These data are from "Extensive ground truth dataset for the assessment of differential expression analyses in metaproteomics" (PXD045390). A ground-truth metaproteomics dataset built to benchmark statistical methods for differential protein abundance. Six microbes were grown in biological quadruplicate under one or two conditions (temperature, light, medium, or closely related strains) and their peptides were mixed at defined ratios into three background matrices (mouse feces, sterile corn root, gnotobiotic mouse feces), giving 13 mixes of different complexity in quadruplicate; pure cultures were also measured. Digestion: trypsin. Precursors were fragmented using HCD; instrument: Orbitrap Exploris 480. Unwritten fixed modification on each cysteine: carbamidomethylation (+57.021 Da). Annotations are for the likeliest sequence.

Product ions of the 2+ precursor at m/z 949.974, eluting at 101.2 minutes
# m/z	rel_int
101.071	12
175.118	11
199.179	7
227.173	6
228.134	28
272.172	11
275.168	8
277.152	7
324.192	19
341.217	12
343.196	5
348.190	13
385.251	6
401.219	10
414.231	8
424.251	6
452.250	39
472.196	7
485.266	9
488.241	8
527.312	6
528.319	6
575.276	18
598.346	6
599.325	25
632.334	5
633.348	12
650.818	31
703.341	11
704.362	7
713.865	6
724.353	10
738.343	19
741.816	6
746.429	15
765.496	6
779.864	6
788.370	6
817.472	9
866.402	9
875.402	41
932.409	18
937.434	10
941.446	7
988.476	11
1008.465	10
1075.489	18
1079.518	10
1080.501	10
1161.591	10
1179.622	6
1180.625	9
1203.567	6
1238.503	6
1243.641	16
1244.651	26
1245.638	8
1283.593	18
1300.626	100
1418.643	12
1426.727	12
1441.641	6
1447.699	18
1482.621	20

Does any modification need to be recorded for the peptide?
Yes. The peptide carries the following: cyclisation to pyroglutamate on the N-terminus.

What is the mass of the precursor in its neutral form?
The calculation (m/z − 1.00728) × 2 returns 1897.933 Da.

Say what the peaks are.
175.118 → y(1)
401.219 → y(3)
488.241 → y(4)
575.276 → y(5)
738.343 → y(6)
875.402 → y(7)
988.476 → y(8)
1203.567 → y(10)
1300.626 → y(11)
650.818 → y(11)^2
1447.699 → y(12)
724.353 → y(12)^2
788.370 → y(13)^2
324.192 → b(3)
452.250 → b(4)
599.325 → b(5)
1161.591 → b(10)
1283.593 → y(11)-NH3
779.864 → y(13)-NH3^2
941.446 → precursor-NH3^2
228.134 → int. VQ
341.217 → int. IVQ
101.071 → imm Q

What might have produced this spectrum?
1. [Gln->pyro-Glu]-QIVQFPQSIHYSSPER (confidence 0.99)

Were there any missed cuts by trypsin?
No.

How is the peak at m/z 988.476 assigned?
The peak at m/z 988.476 is y(8): the last 8 residues (IHYSSPER), charge 1+.

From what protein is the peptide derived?
Polysaccharide polymerisation protein (pssK, Q1MD42, Rhizobium johnstonii), residues 116 to 131 (other genes whose proteins hold it: 2).

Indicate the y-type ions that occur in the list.
y1, y3, y4, y5, y6, y7, y8, y10, y11, y12 and y13.